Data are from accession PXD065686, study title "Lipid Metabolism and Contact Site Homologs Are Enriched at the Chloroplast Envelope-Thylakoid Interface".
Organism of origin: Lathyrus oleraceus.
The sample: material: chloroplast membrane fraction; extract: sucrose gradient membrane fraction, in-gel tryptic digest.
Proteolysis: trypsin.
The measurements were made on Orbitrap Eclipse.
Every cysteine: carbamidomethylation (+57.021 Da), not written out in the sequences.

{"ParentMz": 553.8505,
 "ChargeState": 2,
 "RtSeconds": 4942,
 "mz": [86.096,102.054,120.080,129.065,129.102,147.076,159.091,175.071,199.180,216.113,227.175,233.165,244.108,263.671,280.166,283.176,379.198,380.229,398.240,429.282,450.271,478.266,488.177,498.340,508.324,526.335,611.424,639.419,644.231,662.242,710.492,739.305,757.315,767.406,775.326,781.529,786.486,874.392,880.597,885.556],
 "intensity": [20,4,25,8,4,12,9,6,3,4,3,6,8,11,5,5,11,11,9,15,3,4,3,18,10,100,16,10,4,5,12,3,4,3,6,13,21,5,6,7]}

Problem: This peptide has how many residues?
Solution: 10 amino acid residues.

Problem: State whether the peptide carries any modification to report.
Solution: No modification to report.

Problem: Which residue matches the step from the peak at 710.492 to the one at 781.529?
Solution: The residue matching the gap of 71.037 is alanine (A), residue mass 71.037.

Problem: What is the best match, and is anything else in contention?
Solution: EPVAVIPILR
How sure: 0.99

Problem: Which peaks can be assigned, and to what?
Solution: Imm-L/I 86.096, a1 102.054, b4-H2O 379.198, b5-H2O 478.266, y4 498.340, y5 611.424, y6 710.492, y7 781.529, y8 880.597
Probable co-eluting peptide: SSGWEDLVFIPPGKK (3+), giving b2 175.071, y4 429.282, y5 526.335, y6 639.419, b6 662.242, b7 775.326, y7 786.486, b8 874.392, y8 885.556